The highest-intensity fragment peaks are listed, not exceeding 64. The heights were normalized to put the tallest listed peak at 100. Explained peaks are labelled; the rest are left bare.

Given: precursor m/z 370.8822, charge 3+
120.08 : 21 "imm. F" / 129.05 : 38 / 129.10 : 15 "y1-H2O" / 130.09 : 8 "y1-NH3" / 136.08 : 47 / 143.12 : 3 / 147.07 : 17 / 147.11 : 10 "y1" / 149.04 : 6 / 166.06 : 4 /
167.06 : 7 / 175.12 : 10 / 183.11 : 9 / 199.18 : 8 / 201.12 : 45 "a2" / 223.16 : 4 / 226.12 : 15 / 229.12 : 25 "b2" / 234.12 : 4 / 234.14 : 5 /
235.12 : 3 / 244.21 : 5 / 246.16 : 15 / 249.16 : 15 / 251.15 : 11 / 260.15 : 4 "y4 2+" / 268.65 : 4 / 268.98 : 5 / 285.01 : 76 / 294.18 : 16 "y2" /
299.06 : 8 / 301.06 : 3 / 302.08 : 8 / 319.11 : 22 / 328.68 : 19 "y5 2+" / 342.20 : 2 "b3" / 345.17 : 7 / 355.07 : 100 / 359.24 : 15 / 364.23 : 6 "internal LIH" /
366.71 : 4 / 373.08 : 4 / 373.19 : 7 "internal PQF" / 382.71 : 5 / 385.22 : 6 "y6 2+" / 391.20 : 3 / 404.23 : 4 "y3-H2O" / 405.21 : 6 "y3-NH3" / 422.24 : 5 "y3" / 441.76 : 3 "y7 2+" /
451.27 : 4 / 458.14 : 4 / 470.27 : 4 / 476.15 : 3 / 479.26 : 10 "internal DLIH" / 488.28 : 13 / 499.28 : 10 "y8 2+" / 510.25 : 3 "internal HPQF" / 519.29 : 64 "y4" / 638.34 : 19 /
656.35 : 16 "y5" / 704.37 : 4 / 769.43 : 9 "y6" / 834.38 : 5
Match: LDLIHPQFK
Conf.: 99%
Runners-up: none close
Molecular formula: C53H83N13O13
Precursor error: +1.3 ppm
Explained intensity: 37%
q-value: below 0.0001
Taxon: Entamoeba histolytica
Precursor neutral mass: 1109.625 Da

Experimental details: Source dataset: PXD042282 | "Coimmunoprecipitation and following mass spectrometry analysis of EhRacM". Sample source (organism): Entamoeba histolytica HM-1:IMSS. Experimental condition: strain: HM-1:IMSS; material: trophozoites; genotype: HA-EhRacM overexpression; treatment: DSP crosslinking; medium: BIS medium; extract: anti-HA co-immunoprecipitation eluate. The protease used was trypsin. The instrument in this experiment was Orbitrap Fusion Lumos.